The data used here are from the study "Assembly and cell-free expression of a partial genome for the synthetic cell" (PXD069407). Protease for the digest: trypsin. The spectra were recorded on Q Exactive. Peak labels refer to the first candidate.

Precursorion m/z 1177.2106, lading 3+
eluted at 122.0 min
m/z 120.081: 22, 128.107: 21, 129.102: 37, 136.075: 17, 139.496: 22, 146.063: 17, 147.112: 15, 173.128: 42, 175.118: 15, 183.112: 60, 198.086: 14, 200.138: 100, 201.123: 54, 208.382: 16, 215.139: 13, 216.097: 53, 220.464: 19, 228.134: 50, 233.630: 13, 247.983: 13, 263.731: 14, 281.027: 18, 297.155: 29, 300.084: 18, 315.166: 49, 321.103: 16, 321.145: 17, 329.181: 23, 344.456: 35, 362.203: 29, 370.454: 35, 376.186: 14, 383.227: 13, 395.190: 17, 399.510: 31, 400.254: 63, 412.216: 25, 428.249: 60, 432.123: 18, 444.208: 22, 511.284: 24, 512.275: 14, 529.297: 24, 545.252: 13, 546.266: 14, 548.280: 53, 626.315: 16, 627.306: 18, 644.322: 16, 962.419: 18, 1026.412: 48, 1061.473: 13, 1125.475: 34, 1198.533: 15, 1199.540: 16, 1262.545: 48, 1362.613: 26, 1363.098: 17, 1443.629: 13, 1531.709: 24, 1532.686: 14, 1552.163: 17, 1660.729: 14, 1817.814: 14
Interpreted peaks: {"200.138": "NL-CO internal", "400.254": "a4+", "183.112": "b2-H2O+", "428.249": "b4+", "201.123": "b2+", "216.097": "TN internal", "548.280": "y4+", "228.134": "NL internal", "315.166": "b3+", "1026.412": "y8+", "1262.545": "y10+", "173.128": "a2+", "129.102": "y1-H2O+", "1125.475": "y9+", "362.203": "y3+", "297.155": "b3-H2O+", "1531.709": "y13+", "529.297": "b5+", "511.284": "b5-H2O+", "329.181": "TNL internal", "120.081": "immonium F", "444.208": "NLTD internal", "627.306": "b6-NH3+", "962.419": "y8-CH4SO+", "136.075": "immonium Y", "626.315": "b6-H2O+", "644.322": "b6+", "147.112": "y1+", "376.186": "FVE internal", "512.275": "b5-NH3+", "198.086": "TN-H2O internal", "1443.629": "y25++", "215.139": "LT internal"}
Interpretation: VTNLTDYGCFVEIEEGVEGLVHVSEM(ox)DWTNK
Match probability: 0.90
Theoretical neutral mass: 3528.6065 Da; Share of listed intensity explained: 66%; Source protein: Small ribosomal subunit protein bS1 (rpsA, P0AG69); Observed mass: 3528.610 Da